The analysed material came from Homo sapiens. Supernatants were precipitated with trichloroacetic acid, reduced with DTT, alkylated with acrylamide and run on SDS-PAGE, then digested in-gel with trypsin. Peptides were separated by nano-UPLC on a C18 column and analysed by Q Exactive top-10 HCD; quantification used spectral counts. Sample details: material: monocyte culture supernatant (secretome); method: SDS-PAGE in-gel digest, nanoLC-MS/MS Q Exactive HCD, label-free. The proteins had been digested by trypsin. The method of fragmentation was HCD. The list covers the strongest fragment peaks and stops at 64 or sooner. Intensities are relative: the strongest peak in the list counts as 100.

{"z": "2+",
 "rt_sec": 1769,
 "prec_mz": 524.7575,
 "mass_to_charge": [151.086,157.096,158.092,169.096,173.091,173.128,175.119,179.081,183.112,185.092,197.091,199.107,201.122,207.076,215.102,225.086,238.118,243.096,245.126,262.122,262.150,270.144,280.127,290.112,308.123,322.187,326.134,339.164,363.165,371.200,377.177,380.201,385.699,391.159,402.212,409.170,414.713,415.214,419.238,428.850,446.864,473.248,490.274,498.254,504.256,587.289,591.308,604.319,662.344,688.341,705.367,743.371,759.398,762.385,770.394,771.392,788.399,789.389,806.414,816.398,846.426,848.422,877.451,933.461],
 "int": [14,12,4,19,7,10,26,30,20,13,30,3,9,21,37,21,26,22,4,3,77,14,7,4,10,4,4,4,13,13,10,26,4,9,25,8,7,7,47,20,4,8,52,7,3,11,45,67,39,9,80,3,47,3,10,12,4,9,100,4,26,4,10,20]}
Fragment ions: y1-NH3 at 158.09, internal AP at 169.10, internal AT at 173.09, y1 at 175.12, a2 at 215.10, b2-H2O at 225.09, b2 at 243.10, internal PF at 245.13, y2 at 322.19, b3-H2O at 326.13, y3-NH3 at 402.21, y3 at 419.24, y4-NH3 at 473.25, y4 at 490.27, y5-NH3 at 587.29, y5 at 604.32, y6-NH3 at 688.34, y6 at 705.37, y7-H2O at 788.40, y7-NH3 at 789.39, y7 at 806.41, y8 at 877.45
Sequence: (ac)-EATTNAPFR, 0.99
Modified residues: acetylation on the N-terminus
Formula: C45H69N13O16
Monoisotopic mass: 1047.4985 Da
Precursor error: +1.8 ppm
Share of listed intensity explained: 47%
Precursor neutral mass: 1047.500 Da
Stretches of unproven order: none